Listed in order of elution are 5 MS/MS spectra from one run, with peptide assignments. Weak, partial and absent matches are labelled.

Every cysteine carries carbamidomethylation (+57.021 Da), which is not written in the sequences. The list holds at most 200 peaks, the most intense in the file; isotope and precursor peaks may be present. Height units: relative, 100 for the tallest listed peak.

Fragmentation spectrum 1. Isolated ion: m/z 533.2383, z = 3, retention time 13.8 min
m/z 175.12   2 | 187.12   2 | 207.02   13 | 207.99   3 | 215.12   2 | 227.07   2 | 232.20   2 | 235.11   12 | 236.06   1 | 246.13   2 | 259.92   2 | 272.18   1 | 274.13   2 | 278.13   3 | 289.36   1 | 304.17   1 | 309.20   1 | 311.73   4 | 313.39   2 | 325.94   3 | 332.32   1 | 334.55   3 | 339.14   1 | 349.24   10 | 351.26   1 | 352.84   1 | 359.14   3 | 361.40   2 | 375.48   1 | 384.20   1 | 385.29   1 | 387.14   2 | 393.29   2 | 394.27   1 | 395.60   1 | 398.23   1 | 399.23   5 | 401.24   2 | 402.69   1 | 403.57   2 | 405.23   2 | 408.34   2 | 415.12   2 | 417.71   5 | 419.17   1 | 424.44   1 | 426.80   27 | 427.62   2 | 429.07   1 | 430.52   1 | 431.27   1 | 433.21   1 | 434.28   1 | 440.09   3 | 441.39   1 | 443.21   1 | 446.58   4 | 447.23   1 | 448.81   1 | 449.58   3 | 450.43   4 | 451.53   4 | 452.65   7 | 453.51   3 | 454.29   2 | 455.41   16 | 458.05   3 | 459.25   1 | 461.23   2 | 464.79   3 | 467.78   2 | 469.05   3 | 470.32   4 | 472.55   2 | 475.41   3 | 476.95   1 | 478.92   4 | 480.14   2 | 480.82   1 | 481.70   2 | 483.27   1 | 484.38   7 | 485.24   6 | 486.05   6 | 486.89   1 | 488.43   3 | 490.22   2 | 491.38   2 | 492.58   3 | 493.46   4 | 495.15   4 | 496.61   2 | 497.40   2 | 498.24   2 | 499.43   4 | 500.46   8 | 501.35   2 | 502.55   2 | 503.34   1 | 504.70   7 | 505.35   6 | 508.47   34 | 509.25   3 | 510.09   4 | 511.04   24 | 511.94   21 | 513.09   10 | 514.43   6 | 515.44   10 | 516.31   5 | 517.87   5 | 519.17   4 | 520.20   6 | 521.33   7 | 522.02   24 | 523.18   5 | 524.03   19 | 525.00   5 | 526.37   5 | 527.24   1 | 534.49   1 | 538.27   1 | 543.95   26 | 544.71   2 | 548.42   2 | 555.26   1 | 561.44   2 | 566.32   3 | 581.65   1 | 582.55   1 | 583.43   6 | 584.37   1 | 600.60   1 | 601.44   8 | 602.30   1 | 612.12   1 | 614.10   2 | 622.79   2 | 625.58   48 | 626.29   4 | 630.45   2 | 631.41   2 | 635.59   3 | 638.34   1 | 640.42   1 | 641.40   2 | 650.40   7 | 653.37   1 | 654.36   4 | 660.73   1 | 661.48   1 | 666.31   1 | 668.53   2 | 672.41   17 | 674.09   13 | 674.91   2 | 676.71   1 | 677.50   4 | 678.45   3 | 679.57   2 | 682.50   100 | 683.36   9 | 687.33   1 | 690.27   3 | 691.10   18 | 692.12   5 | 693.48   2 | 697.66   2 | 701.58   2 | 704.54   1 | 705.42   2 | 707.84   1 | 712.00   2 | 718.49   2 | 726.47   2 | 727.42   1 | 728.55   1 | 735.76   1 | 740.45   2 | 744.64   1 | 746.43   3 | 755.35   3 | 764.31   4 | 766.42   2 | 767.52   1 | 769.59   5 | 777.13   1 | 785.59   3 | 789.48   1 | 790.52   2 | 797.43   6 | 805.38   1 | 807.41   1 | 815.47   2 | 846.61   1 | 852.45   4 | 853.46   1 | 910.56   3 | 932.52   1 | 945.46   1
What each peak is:
511.04: y4
626.29: y5
852.45: y7
426.80: y7(2+)
508.47: y8(2+)
625.58: y10(2+)
682.50: y11(2+)
455.41: y11(3+)
235.11: b2
349.24: b3
207.02: a2
543.95: y9(2+) or b9(2+)
853.46: y7 isotope
Best hit: AYNYAYPEN(deam)HAQR (prob. 95%)
Chemical formula: C71H96N20O23
Precursor mass error: -1.7 ppm
Bonds covered: 6 of 12
Precursor neutral mass: 1596.693 Da

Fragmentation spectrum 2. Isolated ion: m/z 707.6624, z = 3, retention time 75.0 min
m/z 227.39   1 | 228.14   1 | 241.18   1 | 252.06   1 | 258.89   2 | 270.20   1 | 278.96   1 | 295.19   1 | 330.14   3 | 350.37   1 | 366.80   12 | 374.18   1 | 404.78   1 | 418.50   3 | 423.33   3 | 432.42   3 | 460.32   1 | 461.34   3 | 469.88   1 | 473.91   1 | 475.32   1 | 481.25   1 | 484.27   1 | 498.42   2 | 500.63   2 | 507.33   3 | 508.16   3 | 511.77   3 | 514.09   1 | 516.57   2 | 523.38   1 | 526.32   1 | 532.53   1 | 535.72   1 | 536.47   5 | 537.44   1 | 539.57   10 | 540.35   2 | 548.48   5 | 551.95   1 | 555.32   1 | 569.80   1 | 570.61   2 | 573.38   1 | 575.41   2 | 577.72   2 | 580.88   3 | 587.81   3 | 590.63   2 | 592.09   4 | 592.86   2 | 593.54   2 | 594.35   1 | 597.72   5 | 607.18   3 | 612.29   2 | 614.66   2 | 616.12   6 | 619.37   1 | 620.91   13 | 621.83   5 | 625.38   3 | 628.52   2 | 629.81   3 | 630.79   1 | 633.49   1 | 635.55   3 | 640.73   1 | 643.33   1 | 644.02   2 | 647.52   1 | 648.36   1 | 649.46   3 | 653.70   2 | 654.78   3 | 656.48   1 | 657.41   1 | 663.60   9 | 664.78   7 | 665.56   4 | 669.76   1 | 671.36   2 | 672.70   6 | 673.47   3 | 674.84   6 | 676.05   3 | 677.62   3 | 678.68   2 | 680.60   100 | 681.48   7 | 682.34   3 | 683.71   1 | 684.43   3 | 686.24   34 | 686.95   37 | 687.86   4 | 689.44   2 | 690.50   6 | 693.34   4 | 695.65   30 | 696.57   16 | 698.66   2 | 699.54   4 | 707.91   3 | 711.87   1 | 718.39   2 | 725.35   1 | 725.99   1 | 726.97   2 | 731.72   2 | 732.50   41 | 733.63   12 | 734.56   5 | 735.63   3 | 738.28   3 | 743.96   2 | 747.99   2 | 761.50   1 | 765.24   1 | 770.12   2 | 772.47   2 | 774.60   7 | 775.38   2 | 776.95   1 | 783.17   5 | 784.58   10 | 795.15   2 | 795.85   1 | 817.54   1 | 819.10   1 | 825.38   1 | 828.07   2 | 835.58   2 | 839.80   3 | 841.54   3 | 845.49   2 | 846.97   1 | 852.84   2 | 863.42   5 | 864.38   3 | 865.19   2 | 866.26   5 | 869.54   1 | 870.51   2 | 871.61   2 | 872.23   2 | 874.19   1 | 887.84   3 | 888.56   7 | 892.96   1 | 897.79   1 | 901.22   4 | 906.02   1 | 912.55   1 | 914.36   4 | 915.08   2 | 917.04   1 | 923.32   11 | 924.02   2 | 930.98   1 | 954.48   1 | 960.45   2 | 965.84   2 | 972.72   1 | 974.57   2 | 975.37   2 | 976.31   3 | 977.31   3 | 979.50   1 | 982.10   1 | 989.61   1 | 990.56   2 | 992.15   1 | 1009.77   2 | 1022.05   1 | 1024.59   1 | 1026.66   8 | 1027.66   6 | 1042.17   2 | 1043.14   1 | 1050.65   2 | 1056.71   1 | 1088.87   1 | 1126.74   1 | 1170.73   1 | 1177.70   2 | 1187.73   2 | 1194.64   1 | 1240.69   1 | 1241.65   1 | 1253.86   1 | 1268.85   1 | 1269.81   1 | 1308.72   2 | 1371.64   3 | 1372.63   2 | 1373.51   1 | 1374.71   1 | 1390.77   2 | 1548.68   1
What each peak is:
423.33: y3
536.47: y4
635.55: y5
732.50: y6
366.80: y6(2+)
863.42: y7
1026.66: y8
774.60: y12(2+)
695.65: b11(2+)
330.14: b3-18
539.57: b9-18(2+)
620.91: b10-18(2+)
686.24: b11-18(2+)
784.58: b13-18(2+)
923.32: y15(2+) or b15(2+)
537.44: y4 isotope
733.63: y6 isotope
864.38: y7 isotope
1027.66: y8 isotope
Best hit: EM(ox)APELQLEYMPVLFTR with a calcium ion in place of two protons (+37.947 Da) (unlocalised) (prob. 90%)
Precursor neutral mass: 2119.965 Da

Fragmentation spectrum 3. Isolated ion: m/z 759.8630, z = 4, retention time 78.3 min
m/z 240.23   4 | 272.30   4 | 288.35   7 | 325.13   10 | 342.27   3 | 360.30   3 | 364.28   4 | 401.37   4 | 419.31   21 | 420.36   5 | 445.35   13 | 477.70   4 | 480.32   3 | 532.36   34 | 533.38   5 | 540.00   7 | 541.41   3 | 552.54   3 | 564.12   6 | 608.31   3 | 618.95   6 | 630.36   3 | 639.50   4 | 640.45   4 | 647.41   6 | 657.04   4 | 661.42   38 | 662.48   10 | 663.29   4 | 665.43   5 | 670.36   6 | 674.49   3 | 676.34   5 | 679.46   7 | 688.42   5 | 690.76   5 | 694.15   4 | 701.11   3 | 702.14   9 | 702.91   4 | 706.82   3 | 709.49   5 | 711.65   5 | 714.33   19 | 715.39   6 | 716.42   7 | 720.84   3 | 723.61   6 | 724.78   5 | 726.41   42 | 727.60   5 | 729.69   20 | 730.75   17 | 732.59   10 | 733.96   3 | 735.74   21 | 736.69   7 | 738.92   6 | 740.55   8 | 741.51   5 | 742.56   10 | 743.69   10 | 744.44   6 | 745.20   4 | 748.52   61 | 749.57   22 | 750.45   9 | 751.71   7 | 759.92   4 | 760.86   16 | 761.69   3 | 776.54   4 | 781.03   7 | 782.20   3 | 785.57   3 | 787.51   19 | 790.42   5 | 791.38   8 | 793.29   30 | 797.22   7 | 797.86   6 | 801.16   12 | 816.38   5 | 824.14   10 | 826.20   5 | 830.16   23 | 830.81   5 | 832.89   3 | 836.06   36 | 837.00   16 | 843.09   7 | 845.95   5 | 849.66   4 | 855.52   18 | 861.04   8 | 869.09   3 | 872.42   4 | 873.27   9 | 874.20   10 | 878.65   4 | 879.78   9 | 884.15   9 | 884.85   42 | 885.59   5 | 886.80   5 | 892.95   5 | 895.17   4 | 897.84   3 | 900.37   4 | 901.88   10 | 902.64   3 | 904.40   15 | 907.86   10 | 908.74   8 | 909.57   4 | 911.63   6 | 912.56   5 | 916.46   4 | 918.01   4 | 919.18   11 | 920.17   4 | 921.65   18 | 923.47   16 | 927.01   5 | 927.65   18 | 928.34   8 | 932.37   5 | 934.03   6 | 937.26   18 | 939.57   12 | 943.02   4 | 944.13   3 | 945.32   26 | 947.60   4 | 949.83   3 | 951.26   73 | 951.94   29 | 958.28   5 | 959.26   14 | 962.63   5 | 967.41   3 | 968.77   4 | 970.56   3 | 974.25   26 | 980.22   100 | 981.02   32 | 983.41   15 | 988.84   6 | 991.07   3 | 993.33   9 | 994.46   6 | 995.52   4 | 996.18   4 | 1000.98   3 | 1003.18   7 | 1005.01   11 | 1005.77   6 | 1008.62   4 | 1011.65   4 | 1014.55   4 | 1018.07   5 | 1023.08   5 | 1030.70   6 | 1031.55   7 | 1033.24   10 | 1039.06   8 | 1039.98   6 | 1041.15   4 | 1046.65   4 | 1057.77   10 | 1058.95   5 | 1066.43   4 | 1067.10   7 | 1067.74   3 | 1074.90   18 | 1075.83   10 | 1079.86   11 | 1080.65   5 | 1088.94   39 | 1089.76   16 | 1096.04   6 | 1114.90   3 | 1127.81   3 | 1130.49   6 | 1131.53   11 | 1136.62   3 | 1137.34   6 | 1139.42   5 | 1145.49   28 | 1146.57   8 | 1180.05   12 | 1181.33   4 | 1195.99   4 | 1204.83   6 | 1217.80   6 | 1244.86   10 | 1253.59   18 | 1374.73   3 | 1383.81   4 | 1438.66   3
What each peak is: -
Best hit: no peptide assigned
Precursor neutral mass: 3035.423 Da

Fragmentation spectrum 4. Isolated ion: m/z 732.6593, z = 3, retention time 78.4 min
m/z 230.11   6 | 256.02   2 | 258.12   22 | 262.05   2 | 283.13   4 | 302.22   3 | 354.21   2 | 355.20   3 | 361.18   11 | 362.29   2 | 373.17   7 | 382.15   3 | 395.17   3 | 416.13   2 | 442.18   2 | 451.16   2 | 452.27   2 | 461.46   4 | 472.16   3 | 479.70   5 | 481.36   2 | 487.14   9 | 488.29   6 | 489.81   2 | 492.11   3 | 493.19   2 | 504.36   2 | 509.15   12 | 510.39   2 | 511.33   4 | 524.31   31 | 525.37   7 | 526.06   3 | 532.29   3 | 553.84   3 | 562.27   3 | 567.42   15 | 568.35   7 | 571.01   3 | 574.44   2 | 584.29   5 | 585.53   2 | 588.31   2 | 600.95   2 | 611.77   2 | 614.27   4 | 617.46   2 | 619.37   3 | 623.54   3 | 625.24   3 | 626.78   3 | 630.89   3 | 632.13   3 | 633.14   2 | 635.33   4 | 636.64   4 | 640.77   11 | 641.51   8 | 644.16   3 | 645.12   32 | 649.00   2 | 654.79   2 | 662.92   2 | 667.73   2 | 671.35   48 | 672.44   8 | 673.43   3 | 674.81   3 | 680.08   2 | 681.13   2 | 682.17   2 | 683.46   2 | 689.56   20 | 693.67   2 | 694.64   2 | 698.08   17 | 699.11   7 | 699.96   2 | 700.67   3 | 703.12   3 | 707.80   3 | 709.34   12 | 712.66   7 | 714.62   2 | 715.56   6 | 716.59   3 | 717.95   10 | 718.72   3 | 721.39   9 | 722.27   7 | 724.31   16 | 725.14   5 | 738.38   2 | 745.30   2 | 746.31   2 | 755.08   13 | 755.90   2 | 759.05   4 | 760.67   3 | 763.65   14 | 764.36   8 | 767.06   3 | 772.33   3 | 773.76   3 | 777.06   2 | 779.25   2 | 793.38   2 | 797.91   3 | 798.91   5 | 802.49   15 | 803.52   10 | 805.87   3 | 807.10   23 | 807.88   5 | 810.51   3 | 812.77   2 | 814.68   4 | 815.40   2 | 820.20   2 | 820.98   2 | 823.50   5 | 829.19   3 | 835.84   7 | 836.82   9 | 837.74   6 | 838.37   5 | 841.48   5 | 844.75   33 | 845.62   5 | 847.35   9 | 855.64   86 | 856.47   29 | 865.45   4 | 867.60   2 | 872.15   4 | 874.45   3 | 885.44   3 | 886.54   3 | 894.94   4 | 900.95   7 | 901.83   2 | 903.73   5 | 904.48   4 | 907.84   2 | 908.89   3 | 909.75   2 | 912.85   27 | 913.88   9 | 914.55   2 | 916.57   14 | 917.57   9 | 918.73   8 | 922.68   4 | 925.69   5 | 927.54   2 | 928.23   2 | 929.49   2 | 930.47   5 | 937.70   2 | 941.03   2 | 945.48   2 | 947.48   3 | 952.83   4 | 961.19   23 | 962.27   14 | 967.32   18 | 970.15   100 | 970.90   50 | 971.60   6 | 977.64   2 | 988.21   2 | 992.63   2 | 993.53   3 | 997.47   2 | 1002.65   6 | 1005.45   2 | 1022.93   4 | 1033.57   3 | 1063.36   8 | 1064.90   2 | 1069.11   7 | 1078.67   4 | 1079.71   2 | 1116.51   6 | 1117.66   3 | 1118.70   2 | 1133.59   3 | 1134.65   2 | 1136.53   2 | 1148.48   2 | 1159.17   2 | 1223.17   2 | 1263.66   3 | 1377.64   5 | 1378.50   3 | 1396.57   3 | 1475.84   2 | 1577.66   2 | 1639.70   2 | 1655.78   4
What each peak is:
361.18: y3
524.31: y4
671.35: y5
802.49: y6
916.57: y7
807.10: y13(2+)
855.64: y14(2+)
912.85: y15(2+)
970.15: y16(2+)
258.12: b2
373.17: b3
487.14: b4
584.29: b5
567.42: b10(2+)
640.77: b11(2+)
698.08: b12(2+)
763.65: b13(2+)
836.82: b14(2+)
355.20: b3-18
230.11: a2
1063.36: y17(2+) or y8
362.29: y3 isotope
525.37: y4 isotope
672.44: y5 isotope
803.52: y6 isotope
917.57: y7 isotope
Best hit: AWDNPPPFGEFNMFYSVR + a sodium ion in place of a proton (+21.982 Da) (site open) (prob. 90%)
Precursor neutral mass: 2194.956 Da

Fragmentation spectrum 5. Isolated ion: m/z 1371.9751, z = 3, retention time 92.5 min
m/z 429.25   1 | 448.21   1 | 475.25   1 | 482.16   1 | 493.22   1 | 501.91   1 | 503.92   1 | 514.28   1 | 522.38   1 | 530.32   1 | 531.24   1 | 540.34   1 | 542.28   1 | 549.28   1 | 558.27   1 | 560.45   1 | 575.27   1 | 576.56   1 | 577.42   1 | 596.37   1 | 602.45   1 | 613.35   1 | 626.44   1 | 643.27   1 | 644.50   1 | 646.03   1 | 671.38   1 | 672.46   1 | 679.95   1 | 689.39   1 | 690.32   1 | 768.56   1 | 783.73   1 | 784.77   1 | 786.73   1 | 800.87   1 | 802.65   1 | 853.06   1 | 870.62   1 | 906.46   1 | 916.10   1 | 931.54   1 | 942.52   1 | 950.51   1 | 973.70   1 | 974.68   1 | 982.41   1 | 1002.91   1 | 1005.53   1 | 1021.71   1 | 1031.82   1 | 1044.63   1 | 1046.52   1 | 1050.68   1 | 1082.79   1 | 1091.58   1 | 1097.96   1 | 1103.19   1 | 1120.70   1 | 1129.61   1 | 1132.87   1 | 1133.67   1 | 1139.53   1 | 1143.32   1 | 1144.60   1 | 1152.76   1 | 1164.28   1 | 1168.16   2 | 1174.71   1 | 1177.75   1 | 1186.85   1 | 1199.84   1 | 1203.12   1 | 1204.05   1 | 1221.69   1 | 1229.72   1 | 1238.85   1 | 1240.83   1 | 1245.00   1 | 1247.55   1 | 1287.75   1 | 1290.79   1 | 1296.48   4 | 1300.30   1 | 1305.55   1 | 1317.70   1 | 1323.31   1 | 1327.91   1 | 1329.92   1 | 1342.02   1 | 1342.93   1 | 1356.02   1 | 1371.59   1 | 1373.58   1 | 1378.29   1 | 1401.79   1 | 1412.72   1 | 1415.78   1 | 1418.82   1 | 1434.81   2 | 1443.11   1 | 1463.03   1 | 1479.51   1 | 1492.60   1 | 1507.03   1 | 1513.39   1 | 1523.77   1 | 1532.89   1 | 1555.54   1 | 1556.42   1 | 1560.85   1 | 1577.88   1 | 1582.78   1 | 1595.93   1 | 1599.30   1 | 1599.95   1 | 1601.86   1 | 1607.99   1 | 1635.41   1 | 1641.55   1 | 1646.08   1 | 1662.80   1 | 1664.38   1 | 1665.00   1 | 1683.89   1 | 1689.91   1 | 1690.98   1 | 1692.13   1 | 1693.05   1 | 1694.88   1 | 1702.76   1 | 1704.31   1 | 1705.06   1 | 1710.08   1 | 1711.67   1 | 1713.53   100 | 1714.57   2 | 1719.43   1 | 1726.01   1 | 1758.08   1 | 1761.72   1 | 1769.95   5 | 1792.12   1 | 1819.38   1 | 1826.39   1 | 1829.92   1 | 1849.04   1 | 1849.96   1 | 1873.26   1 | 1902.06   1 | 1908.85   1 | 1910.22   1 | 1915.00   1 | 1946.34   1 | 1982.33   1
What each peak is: -
Best hit: unknown
Precursor neutral mass: 4112.903 Da

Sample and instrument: The sample comes from Trypanosoma brucei brucei TREU927. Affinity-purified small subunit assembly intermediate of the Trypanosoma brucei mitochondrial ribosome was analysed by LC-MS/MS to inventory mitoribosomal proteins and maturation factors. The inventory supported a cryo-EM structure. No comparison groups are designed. The sample: strain: TREU927; material: affinity-purified mitoribosomal small subunit assembly intermediate. The protease used was trypsin. Acquired on LTQ Orbitrap Elite. Fragment tolerance: 0.5 m/z.